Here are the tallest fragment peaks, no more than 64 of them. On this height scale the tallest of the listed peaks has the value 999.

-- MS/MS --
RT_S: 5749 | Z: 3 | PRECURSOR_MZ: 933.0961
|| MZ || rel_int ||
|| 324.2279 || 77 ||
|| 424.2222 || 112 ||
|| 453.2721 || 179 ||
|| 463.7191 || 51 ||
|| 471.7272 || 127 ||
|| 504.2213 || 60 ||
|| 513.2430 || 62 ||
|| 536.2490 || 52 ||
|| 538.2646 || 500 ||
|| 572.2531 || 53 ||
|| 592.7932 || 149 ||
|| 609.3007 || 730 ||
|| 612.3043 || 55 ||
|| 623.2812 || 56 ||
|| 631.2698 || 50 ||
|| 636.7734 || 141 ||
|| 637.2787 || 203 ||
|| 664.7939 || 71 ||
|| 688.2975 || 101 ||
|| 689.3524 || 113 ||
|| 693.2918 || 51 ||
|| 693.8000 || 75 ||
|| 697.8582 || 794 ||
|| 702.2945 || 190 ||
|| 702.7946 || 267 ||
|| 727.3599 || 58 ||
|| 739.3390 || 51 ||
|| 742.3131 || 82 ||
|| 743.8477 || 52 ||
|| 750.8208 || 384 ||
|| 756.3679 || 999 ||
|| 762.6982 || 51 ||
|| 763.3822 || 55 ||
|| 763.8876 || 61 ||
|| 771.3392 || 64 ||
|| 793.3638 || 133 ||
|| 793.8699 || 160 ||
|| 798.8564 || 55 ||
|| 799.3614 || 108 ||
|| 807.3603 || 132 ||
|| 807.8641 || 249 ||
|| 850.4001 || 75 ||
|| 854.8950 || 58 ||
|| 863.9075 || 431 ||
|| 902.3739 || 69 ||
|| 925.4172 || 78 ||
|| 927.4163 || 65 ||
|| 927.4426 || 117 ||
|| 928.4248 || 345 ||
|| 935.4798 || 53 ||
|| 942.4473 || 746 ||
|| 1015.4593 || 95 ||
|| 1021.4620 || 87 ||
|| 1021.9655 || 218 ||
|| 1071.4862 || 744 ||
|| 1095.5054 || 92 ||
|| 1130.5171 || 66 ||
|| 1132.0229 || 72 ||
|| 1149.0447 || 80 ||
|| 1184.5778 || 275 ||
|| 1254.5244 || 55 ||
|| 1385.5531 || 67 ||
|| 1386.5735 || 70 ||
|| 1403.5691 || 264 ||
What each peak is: 424.2222: y3, 538.2646: y4, 609.3007: y5, 756.3679: y6, 942.4473: y7, 471.7272: y7(2+), 1071.4862: y8, 536.2490: y8(2+), 1184.5778: y9, 592.7932: y9(2+), 697.8582: y11(2+), 763.3822: y12(2+), 572.2531: b10(2+), 636.7734: b11(2+), 1403.5691: b12, 702.2945: b12(2+), 750.8208: b13(2+), 807.3603: b14(2+), 863.9075: b15(2+), 928.4248: b16(2+), 1021.4620: b17(2+), 1130.5171: b19(2+), 739.3390: y6-NH3, 925.4172: y7-NH3, 689.3524: y11-NH3(2+), 631.2698: b6-H2O, 1254.5244: b11-H2O, 1385.5531: b12-H2O, 693.2918: b12-H2O(2+), 854.8950: b15-H2O(2+), 927.4163: prec-NH3(3+), 324.2279: PLL internal, 453.2721: PLLE internal, 513.2430: FEHV internal, 637.2787: b11(2+)+i, 702.7946: b12(2+)+i, 763.8876: y12(2+)+i, 807.8641: b14(2+)+i
Candidate sequences:
#1 TS(+27.99)GVEFEHVEEMPLLEWFANNYK - uncertain, 45%
#2 T(+27.99)SGVEFEHVEEMPLLEWFANNYK - outside chance, 35%
These differ only in where the modification sits.

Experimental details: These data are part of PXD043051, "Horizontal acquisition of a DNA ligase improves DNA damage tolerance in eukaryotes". The sample comes from Adineta vaga. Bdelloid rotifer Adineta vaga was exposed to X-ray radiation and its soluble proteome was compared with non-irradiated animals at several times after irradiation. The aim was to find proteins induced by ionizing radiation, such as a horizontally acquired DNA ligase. Sample details: material: whole animal soluble protein extract. Enzymatic digestion was performed using trypsin. The mass spectrometer was timsTOF Pro.